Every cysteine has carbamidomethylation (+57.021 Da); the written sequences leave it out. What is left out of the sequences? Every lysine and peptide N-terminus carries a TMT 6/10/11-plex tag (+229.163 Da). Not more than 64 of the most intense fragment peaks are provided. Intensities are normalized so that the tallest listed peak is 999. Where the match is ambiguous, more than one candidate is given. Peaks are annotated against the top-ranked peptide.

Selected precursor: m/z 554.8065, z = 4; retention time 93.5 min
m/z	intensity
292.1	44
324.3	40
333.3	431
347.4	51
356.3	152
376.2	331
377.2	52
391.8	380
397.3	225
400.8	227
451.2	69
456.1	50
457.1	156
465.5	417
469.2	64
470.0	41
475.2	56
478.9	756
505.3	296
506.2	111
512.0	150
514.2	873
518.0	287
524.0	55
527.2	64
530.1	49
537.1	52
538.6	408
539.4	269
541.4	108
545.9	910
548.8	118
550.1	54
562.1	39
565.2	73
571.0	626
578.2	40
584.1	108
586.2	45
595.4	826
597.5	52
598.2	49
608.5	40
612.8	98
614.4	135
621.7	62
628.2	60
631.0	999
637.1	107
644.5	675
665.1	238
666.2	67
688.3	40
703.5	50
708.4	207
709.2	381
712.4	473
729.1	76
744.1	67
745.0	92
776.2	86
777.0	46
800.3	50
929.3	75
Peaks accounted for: 376.2 = y1 +K | 505.3 = y2 +E | 665.1 = y3 +C | 333.3 = y3^2+ | 478.9 = y5^2+ +YQ | 514.2 = y6^2+ +A | 571.0 = y7^2+ +L | 644.5 = y8^2+ +F | 709.2 = y9^2+ +E | 400.8 = b6^2+ | 465.5 = b7^2+ +E | 538.6 = b8^2+ +F | 595.4 = b9^2+ +L | 631.0 = b10^2+ +A | 712.4 = b11^2+ +Y | 776.2 = y4-NH3 or b12^2+ | 377.2 = y1 iso1 | 506.2 = y2 iso1 | 666.2 = y3 iso1
Peptide call: LALTTAEFLAYQCEK 0.99
Mods: only the fixed ones
Precursor mass error: +0.2 ppm
Cleavages seen: 9 of 14
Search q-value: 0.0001
Observed mass: 2215.197 Da

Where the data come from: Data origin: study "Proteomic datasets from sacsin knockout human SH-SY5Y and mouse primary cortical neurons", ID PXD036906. Organism: Mus musculus. Digestion was done with trypsin. Fragmentation type: CID. The fragment scans are low resolution (about ±0.5 m/z).